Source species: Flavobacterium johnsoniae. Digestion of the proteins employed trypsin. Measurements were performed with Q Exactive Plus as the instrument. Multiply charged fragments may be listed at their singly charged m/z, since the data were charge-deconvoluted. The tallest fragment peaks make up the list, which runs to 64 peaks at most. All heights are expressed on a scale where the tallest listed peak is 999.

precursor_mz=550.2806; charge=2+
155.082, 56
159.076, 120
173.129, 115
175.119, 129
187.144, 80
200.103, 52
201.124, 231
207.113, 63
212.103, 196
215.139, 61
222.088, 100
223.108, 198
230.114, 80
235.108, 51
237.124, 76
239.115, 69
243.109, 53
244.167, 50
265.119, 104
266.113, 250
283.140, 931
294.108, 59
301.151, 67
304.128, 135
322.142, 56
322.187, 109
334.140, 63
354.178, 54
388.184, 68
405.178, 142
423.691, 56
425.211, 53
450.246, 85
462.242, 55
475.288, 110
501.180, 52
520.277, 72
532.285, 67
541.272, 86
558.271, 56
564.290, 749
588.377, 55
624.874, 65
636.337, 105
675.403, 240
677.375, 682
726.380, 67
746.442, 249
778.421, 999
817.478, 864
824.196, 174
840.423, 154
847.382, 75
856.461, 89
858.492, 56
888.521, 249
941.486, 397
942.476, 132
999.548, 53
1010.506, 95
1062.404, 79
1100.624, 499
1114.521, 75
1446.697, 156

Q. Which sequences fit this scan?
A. {"ASYTINQFR": "confident"}

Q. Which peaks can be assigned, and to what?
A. 159.076 = b2, 175.119 = y1, 304.128 = b3-H2O, 322.142 = b3, 322.187 = y2, 405.178 = b4-H2O, 450.246 = y3, 462.242 = y7-H2O^2, 541.272 = p-H2O^2, 564.290 = y4, 677.375 = y5, 778.421 = y6, 941.486 = y7, 1010.506 = y8-H2O

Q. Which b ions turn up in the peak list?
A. b2 and b3.